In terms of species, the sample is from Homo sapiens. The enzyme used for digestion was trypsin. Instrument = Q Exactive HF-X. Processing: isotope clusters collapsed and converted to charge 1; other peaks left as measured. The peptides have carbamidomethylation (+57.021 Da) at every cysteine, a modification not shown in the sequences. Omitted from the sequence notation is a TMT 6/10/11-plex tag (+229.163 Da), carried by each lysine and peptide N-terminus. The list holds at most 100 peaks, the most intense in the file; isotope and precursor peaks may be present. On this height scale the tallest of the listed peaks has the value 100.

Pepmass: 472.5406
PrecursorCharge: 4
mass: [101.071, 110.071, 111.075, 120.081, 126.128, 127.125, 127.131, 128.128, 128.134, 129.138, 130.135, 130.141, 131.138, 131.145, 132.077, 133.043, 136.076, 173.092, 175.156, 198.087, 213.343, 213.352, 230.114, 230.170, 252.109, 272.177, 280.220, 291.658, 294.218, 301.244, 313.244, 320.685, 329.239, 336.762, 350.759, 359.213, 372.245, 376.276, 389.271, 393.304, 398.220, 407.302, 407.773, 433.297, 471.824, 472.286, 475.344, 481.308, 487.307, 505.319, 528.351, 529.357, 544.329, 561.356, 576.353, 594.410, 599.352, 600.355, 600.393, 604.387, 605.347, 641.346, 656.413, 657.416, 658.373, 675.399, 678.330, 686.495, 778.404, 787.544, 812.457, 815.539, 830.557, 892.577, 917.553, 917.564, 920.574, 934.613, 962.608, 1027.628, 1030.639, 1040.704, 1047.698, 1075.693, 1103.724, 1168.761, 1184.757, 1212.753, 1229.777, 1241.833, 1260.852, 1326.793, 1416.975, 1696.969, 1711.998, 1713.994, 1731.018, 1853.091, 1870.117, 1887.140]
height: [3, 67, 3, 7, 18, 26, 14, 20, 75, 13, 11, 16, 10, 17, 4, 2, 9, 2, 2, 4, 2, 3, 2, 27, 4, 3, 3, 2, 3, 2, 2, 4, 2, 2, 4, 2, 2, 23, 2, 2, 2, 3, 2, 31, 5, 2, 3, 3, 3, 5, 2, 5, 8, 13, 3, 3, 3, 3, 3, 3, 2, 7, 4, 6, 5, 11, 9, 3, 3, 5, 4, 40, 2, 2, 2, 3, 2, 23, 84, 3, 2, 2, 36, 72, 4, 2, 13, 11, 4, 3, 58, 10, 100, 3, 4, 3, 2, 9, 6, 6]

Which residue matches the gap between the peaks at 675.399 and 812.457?
Delta = 137.058; match: histidine (H) (residue mass 137.059).

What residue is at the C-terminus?
Lysine (K).

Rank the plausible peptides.
  VKEFLHNQGK (0.99)

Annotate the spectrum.
376.276 = y1; 433.297 = y2; 561.356 = y3; 675.399 = y4; 812.457 = y5; 329.239 = b1; 686.495 = b2; 815.539 = b3; 962.608 = b4; 1075.693 = b5; 1212.753 = b6; 1326.793 = b7; 544.329 = y3-NH3; 658.373 = y4-NH3; 398.220 = y5-NH3^2+; 301.244 = a1; 787.544 = a3; 934.613 = a4; 1047.698 = a5; 1184.757 = a6; 1887.140 = prec; 252.109 = int(HN); 487.307 = int(KE); 101.071 = Q immonium; 110.071 = H immonium; 120.081 = F immonium; 230.170 = intact tag; 126.128 = tag reporter; 127.125 = tag reporter; 127.131 = tag reporter; 128.128 = tag reporter; 128.134 = tag reporter; 129.138 = tag reporter; 130.135 = tag reporter; 130.141 = tag reporter; 131.138 = tag reporter; 131.145 = tag reporter; 111.075 = H immonium 13C

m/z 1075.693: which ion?
m/z 1075.693 represents b5, namely the first 5 residues (VKEFL), charge 1+.

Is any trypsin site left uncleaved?
The missed-cleavage count is 1, with no cut after K2.